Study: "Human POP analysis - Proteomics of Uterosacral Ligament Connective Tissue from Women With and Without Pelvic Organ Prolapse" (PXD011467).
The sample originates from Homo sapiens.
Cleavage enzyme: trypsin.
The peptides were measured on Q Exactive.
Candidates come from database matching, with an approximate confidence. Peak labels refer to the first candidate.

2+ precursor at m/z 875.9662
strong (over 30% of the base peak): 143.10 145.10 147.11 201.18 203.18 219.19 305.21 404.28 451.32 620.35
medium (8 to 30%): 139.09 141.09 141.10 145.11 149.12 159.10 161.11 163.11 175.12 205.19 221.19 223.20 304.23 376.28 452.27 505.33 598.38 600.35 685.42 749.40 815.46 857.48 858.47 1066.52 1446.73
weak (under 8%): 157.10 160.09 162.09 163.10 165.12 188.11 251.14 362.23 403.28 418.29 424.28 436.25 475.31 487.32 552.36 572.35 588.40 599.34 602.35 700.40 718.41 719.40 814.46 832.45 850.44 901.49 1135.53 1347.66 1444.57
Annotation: 451.32: y1 +K(itraq8) | 598.38: y2 +F | 685.42: y3 +S | 901.49: y5 +TD | 1347.66: y9 | 404.28: b1 +(itraq8)-V | 505.33: b2 +T | 620.35: b3 +D | 749.40: b4 +E | 850.44: b5 +T | 1066.52: b7 +TD | 487.32: b2-H2O | 602.35: b3-H2O | 1135.53: b8-H2O | 376.28: a1 | 305.21: whole tag
Leading candidate: (itraq8)-VTDETTDSFK(itraq8), 99%
Formula: C62[13C]14H123N17[15N]2O27
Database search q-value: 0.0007
Protein: Collagen alpha-1(XII) chain (COL12A1, Q99715)
Location: 731-740
Neutral mass: 1749.918 Da
Stretches of unproven order: T6-D7